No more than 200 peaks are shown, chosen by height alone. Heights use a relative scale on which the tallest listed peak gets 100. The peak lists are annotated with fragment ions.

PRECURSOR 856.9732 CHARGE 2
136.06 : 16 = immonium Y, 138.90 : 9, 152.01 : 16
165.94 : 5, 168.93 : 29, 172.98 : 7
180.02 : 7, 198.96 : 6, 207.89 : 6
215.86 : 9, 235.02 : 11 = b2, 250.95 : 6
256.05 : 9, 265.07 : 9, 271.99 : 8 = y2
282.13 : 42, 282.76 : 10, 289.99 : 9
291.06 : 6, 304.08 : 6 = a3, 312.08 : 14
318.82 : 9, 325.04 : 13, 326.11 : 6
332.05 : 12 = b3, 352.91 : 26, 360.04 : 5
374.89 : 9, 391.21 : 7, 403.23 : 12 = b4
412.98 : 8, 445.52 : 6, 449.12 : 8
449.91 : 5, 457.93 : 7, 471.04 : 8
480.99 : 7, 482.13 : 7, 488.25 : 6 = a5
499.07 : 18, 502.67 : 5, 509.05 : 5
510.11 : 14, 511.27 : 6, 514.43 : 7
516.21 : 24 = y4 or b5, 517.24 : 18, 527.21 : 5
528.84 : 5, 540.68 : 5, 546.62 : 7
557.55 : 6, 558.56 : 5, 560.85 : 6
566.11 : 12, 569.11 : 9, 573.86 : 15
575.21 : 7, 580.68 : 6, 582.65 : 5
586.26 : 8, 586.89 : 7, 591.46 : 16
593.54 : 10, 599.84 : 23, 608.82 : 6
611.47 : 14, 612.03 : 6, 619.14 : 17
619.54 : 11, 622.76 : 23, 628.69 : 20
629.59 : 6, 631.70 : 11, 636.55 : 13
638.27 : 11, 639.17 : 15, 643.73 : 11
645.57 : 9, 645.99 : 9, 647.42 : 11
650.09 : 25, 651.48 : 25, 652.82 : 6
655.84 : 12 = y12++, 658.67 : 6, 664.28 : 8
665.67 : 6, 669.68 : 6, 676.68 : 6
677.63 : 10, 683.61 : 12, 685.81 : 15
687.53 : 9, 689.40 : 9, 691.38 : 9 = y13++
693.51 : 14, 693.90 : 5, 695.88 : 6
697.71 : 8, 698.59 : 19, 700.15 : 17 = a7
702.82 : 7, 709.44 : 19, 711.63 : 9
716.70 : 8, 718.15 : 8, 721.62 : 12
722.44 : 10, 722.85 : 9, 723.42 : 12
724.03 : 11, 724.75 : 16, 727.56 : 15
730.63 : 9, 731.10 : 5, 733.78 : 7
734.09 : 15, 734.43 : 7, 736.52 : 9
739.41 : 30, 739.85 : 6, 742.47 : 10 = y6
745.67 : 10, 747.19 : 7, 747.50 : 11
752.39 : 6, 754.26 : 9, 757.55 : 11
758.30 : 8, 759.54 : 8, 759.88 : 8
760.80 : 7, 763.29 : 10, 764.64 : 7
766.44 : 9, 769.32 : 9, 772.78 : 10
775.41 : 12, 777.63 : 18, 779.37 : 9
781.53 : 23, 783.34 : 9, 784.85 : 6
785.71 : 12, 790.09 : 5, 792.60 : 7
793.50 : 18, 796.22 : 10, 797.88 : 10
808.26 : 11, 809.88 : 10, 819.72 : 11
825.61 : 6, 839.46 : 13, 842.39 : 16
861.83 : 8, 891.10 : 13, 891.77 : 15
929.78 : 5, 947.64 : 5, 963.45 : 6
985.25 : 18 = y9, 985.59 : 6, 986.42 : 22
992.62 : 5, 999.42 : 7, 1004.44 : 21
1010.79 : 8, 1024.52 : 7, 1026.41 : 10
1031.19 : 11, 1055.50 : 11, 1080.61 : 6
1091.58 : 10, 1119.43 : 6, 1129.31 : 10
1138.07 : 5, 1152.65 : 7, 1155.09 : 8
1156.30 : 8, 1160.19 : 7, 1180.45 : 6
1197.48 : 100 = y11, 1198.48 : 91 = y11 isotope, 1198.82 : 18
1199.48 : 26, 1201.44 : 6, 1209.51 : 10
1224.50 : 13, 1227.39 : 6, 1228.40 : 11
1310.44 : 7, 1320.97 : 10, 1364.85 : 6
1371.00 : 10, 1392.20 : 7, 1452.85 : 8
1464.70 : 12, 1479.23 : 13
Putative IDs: {"AYPALPDGSVLLPFPR": "90%"}
Mods: none | Precursor error: +1.2 ppm | Cleavages seen: 7 of 15 | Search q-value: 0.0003 | Protein match: Trans-aconitate 2-methyltransferase (H16_A0107, Q0KFG2) | Location: 234-249 | Taxon: Cupriavidus necator | Observed mass: 1711.932 Da | Order taken from the database: A1-Y2, P6-D7, G8-V10, L11-F14, P15-R16

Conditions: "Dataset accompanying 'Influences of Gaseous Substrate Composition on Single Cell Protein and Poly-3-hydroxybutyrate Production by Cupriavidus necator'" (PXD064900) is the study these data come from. This sample is of Cupriavidus necator H16 origin. Sample conditions: strain: H16 (ATCC 17699); material: cell pellet; medium: defined minimal medium DSM 55 modified. The protease used was trypsin. Instrument: Orbitrap Fusion Lumos. Fragments were measured at unit resolution, so match them within 0.5 m/z.